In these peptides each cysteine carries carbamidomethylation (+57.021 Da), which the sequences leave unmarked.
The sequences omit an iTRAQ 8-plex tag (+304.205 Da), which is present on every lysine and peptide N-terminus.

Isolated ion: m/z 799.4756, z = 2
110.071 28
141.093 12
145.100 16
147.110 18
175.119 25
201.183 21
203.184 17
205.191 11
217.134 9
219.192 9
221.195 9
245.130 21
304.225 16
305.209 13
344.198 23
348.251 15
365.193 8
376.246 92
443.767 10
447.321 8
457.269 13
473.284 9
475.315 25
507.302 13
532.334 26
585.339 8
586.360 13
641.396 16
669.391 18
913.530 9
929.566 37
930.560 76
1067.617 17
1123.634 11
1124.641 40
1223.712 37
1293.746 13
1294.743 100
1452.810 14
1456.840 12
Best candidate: AVGHPFVIQLGR
P(correct): 99%
Molecular formula: C67[13C]7H120N21[15N]O17
Monoisotopic mass: 1596.9407 Da
Precursor error: -2.5 ppm
Explained intensity: 41%
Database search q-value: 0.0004
Observed mass: 1596.937 Da
Order not fixed by the main ion series: P5-F6, Q9-G11
Ion assignments: immonium H (110.07) | y1 (175.12) | internal-PFV (344.20) | a1 (348.25) | b1 (376.25) | a2 (447.32) | b6(2+) (457.27) | y4 (473.28) | b2 (475.32) | b3 (532.33) | internal-PFVIQ (585.34) | y5 (586.36) | b4 (669.39) | b6 (913.53) | y8 (929.57) | y10 (1123.63)

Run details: Sample source (organism): Capra hircus. Recorded for this sample: strain: Anhui white goat; material: ovary; itraq mix: prepubertal and pubertal ovaries. The digesting enzyme was trypsin. Analysis was carried out on Q Exactive HF.